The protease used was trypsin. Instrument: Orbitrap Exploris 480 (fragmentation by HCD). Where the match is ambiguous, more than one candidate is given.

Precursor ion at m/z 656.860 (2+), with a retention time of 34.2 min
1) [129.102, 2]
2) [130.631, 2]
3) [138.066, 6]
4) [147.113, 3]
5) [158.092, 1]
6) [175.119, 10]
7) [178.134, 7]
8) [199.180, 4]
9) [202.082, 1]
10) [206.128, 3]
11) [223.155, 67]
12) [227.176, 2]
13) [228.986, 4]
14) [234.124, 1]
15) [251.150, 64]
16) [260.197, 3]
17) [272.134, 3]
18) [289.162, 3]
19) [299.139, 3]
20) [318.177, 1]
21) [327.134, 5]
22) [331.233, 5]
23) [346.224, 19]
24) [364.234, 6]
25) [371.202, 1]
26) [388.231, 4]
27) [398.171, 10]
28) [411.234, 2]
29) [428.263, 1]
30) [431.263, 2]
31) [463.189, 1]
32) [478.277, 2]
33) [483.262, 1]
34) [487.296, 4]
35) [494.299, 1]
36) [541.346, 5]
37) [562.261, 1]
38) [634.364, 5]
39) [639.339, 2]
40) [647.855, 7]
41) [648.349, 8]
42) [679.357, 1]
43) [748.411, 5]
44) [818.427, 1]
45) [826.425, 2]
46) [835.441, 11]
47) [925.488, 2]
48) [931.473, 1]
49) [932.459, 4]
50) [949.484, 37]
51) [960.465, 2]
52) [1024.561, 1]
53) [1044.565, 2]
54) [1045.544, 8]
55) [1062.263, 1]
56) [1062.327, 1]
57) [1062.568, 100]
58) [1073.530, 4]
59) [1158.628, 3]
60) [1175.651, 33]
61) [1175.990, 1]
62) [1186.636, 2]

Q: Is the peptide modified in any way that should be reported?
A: No modifications to list.

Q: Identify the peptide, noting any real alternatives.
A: HLLNSNFVVNR
Confidence: 99%

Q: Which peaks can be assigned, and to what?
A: 175.119 (y(1)), 289.162 (y(2)), 388.231 (y(3)), 487.296 (y(4)), 634.364 (y(5)), 748.411 (y(6)), 835.441 (y(7)), 949.484 (y(8)), 1062.568 (y(9)), 1175.651 (y(10)), 251.150 (b(2)), 364.234 (b(3)), 478.277 (b(4)), 679.357 (b(6)), 826.425 (b(7)), 925.488 (b(8)), 1024.561 (b(9)), 158.092 (y(1)-NH3), 272.134 (y(2)-NH3), 371.202 (y(3)-NH3), 931.473 (y(8)-H2O), 932.459 (y(8)-NH3), 1044.565 (y(9)-H2O), 1045.544 (y(9)-NH3), 1158.628 (y(10)-NH3), 346.224 (b(3)-H2O), 223.155 (a(2)), 647.855 (precursor-H2O^2), 648.349 (precursor-NH3^2), 199.180 (internal-LL-CO), 202.082 (internal-NS), 227.176 (internal-LL)

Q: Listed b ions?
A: b2, b3, b4, b6, b7, b8 and b9.